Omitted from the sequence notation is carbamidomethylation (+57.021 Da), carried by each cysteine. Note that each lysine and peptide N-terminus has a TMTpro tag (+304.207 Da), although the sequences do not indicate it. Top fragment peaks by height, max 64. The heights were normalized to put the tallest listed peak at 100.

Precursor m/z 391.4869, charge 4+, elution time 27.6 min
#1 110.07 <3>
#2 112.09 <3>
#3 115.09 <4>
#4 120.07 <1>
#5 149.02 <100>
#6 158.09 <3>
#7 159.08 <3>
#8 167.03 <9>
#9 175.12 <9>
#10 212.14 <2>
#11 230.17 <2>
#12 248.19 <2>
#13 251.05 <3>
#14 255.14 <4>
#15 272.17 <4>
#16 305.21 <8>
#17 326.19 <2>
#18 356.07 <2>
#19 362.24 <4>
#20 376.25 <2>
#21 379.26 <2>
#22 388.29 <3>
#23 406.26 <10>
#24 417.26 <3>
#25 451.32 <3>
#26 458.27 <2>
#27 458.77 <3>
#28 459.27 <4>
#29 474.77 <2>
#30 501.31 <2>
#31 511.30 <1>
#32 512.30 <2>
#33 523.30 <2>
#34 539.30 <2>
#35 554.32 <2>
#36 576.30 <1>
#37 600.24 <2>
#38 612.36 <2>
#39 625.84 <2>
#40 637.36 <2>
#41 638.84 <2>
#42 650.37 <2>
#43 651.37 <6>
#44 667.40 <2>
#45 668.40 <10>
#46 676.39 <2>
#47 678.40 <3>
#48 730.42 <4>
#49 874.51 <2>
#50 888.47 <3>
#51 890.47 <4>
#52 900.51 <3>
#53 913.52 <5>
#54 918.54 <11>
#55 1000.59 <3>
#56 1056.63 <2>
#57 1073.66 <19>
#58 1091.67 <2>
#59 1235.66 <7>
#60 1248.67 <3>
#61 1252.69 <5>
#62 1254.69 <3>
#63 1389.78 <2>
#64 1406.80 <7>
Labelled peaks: 175.12 (y1); 272.17 (y2); 417.26 (y4^2); 474.77 (y5^2); 523.30 (y6^2); 362.24 (b1); 730.42 (b4); 158.09 (y1-17); 255.14 (y2-17); 501.31 (b2-17); 112.09 (immonium R-17); 305.21 (intact tag)
Plausible peptides: {"GRPDEKPR": "90%"}
Modified residues: only the fixed ones
Molecular formula: C55[13C]14H117N17[15N]4O19
Theoretical neutral mass: 1561.9186 Da
Error: -0.0 ppm
Explained intensity: 14%
Backbone bonds with an ion: 6 of 7
Precursor neutral mass: 1561.918 Da

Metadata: The sample material stems from Mus musculus. Enzyme used for proteolysis: trypsin. Measured on Orbitrap Fusion Lumos.